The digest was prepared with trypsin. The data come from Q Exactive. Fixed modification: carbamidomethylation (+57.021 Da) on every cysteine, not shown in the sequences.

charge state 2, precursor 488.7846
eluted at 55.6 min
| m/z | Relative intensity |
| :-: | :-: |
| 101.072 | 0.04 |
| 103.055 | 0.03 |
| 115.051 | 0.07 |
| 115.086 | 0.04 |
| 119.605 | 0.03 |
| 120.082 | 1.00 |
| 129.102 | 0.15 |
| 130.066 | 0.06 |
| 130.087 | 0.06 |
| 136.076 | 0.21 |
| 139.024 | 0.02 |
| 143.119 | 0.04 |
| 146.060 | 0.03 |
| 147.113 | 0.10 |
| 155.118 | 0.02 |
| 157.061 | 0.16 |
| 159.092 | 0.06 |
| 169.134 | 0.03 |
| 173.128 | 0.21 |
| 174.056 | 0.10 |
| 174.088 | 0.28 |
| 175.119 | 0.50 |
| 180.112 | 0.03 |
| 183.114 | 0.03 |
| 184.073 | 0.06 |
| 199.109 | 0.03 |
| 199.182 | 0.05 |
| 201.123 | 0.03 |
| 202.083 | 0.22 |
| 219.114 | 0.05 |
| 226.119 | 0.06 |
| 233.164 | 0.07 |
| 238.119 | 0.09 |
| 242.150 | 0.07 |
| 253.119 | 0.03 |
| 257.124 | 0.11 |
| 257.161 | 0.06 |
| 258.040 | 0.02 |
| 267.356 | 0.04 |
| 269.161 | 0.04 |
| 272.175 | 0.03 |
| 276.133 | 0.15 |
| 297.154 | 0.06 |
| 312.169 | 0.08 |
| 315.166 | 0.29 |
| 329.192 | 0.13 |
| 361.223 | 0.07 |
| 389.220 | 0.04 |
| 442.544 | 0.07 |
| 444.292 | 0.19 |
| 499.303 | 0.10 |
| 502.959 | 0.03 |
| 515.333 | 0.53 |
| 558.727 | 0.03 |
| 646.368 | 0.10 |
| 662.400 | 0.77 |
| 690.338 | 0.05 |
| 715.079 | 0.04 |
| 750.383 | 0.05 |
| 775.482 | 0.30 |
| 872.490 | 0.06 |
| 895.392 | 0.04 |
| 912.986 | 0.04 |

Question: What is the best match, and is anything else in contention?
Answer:
#1 NSLFAGLVR: very high

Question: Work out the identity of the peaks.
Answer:
120.082: immonium F
173.128: internal-SL-CO
174.088: a2
175.119: y1
183.114: internal-SL-H2O
184.073: b2-H2O
201.123: internal-SL
202.083: b2
219.114: internal-FA
242.150: internal-AGL
257.161: y2-NH3
276.133: internal-FAG
297.154: b3-H2O
315.166: b3
389.220: internal-LFAG
444.292: y4
515.333: y5
662.400: y6
775.482: y7